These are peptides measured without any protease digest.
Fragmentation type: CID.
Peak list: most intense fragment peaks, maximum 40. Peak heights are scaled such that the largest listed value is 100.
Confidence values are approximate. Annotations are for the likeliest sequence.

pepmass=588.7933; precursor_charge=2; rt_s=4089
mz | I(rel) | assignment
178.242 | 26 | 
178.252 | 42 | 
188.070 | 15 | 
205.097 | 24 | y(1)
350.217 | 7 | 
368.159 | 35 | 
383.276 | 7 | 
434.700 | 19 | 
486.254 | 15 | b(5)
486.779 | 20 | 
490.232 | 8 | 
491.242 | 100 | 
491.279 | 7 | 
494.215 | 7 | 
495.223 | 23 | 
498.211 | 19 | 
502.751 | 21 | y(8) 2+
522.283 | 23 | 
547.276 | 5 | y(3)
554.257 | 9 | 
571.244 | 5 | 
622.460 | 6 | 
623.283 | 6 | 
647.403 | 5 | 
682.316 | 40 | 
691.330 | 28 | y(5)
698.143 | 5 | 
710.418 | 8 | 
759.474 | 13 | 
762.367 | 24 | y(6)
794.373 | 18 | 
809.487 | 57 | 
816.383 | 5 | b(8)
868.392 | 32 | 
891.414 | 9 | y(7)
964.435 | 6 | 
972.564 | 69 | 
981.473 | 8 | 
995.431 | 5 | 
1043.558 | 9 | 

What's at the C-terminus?
Tryptophan (W).

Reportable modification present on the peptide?
No reportable modification.

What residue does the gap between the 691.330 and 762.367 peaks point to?
They sit 71.037 apart, and that matches alanine (A) (residue mass 71.037).

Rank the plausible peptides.
1. TALEAGSWRW	99%
Looks chimeric with: LLRPTEVYW (2+, m/z 588.82): 368.159 (y(2)), 383.276 (b(3)), 710.418 (b(6)), 794.373 (y(6)), 809.487 (b(7))